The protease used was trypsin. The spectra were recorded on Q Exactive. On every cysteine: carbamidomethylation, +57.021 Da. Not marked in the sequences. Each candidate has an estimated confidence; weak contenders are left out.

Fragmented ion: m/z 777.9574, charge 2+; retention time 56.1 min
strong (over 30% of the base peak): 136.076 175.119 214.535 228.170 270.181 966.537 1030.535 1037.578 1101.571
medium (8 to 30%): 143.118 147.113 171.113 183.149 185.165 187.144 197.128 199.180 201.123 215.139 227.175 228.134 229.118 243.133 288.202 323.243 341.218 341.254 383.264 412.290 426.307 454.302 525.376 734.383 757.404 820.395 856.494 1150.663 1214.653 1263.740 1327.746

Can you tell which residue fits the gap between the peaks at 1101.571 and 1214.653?
gap=113.082; residue=leucine or isoleucine (L/I); residue mass=113.084

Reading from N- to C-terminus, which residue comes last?
Arginine, written R.

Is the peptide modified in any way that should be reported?
Yes. Modification entry: oxidation on M9.

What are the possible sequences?
- VKLIAPIAM[Oxidation]EQGLR (near certain)

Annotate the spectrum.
{"175.119": "y1", "228.170": "b2", "288.202": "y2", "323.243": "b3-H2O", "341.254": "b3", "426.307": "KLIA internal", "525.376": "b5", "820.395": "y7", "966.537": "y9-CH4SO", "1030.535": "y9", "1037.578": "y10-CH4SO", "1101.571": "y10", "1150.663": "y11-CH4SO", "1214.653": "y11", "1263.740": "y12-CH4SO", "1327.746": "y12"}